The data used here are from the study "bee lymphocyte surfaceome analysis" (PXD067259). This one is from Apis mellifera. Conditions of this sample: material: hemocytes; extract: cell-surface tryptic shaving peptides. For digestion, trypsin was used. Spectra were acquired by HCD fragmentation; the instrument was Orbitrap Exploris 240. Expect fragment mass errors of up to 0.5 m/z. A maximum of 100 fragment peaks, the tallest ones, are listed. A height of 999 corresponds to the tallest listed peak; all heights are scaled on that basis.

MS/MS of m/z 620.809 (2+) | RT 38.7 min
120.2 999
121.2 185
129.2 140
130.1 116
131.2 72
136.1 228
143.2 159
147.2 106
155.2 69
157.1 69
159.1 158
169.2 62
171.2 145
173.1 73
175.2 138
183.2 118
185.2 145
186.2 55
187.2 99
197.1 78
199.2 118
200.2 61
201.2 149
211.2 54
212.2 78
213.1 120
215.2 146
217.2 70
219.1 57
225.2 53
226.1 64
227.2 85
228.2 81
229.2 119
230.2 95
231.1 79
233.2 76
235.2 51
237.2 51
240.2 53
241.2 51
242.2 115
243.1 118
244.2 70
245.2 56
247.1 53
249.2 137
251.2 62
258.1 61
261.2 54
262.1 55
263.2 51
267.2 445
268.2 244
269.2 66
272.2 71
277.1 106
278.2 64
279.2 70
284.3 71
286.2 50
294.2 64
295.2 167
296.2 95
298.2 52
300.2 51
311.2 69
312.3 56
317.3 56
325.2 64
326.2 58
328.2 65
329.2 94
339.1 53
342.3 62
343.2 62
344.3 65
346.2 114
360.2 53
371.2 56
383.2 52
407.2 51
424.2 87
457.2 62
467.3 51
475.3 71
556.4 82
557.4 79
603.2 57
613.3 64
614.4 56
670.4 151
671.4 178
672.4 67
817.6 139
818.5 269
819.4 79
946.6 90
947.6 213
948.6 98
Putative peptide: FFEFGGPLGNR
Match probability: 99%
Matched intensity: 18%; Bonds covered: 7 of 10; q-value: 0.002; Species: Apis mellifera
What each peak is: 267.2 = a2; 295.2 = b2; 670.4 = y7; 817.6 = y8; 175.2 = y1; 346.2 = y3; 277.1 = b2-H2O; 329.2 = y3-NH3; 946.6 = y9; 424.2 = b3; 556.4 = y5; 272.2 = y2-NH3; 157.1 = y1-H2O; 328.2 = y3-H2O; 613.3 = y6